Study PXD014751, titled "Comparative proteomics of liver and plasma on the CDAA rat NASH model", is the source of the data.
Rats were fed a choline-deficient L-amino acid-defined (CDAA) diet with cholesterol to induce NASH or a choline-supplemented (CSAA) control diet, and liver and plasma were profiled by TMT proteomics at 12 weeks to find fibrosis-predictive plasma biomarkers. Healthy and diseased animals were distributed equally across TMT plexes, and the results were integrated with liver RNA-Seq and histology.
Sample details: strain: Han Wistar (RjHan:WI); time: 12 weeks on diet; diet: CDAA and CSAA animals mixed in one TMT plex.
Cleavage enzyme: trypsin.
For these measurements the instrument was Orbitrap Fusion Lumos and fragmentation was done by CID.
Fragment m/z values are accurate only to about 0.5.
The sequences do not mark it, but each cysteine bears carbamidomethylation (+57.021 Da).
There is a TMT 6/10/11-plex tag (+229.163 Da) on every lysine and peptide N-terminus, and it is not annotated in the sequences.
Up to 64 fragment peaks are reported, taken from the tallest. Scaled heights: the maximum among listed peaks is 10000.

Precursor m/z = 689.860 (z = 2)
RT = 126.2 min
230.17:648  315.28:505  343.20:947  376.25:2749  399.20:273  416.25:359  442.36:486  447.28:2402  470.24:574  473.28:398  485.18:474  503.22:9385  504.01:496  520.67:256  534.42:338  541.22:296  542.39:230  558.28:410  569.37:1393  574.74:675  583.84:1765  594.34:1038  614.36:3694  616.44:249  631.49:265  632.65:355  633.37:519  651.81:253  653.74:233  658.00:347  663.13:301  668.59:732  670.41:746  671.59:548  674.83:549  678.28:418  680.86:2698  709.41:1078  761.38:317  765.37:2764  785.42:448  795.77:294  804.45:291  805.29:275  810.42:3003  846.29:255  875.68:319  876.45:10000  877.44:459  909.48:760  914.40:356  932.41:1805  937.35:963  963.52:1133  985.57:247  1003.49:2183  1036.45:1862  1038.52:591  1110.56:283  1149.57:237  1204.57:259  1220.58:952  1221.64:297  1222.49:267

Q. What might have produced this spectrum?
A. IVGDFDSPSGR
Conf.: near certain
Other contenders: none

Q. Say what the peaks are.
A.
a1	315.28
b1	343.20
y4-NH3	399.20
y4	416.25
b2	442.36
y5-H2O	485.18
y5	503.22
b4	614.36
precursor-H2O++	680.86
b5	761.38
y7	765.37
b6	876.45
b6 isotope	877.44
y9	937.35
b7	963.52
y10	1036.45
b10	1204.57

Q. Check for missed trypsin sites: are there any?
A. Zero.